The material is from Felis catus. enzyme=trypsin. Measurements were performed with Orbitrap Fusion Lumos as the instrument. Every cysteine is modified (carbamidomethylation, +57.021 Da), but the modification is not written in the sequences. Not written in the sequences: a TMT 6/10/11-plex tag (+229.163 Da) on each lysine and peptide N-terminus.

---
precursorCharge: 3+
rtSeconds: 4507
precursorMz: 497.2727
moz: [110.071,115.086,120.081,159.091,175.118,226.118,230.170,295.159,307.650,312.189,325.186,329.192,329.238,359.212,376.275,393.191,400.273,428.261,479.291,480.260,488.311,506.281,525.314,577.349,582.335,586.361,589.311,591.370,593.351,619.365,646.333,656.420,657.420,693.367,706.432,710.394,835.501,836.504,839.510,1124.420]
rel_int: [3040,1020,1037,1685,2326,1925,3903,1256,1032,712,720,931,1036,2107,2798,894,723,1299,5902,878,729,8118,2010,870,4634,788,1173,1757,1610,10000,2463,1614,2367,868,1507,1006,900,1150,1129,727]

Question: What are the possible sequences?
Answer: EFLPQGPVAM(ox)R, almost certain, 99%

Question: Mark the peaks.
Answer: 175.118 y1; 393.191 y3; 589.311 y5; 295.159 y5++; 646.333 y6; 359.212 b1; 506.281 b2; 619.365 b3; 329.192 y3-CH4SO; 428.261 y4-CH4SO; 525.314 y5-CH4SO; 582.335 y6-CH4SO; 710.394 y7-CH4SO; 591.370 a3; 325.186 int(GPVA); 120.081 imm F; 230.170 whole tag

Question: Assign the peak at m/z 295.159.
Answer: Assignment for m/z 295.159: y5++, i.e. the last 5 residues (PVAMR), charge 2+.